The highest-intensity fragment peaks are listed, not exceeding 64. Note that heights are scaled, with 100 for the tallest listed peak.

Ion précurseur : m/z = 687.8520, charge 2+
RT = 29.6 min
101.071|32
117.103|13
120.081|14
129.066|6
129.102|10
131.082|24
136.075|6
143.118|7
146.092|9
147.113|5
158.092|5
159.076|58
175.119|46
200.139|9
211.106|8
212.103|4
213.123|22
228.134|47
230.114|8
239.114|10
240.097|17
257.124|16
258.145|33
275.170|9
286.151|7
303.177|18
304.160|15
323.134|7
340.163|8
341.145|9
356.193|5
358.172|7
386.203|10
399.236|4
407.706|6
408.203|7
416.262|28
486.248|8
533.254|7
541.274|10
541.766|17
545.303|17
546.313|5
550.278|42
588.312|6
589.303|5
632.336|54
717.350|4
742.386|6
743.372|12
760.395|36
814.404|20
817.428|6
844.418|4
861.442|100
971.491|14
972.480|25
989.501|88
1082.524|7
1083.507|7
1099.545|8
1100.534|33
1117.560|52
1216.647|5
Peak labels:
175.119: y1
303.177: y2
416.262: y3
545.303: y4
632.336: y5
760.395: y6
861.442: y7
989.501: y8
1117.560: y9
159.076: b2
258.145: b3
386.203: b4
743.372: b7
158.092: y1-NH3
286.151: y2-NH3
399.236: y3-NH3
742.386: y6-H2O
844.418: y7-NH3
971.491: y8-H2O
972.480: y8-NH3
486.248: y8-H2O²⁺
1099.545: y9-H2O
1100.534: y9-NH3
550.278: y9-H2O²⁺
131.082: a2
200.139: int(VQ-CO)
212.103: int(QT-H2O)
228.134: int(VQ)
230.114: int(QT)
257.124: int(QQ)
340.163: int(QQT-H2O)
356.193: int(VQQ)
358.172: int(QQT)
101.071: imm(Q)
Top hit: SAVQQTQSELQR [0.99]
Chemical formula: C55H95N19O22
Monoisotopic mass: 1373.6899 Da
Precursor mass error: -0.3 ppm
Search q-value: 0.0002
Organism: Drosophila melanogaster
Measured neutral mass: 1373.689 Da
Order taken from the database: S1-A2

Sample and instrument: The material is from Drosophila melanogaster. Protease: trypsin. Spectra from Q Exactive, fragmentation method HCD.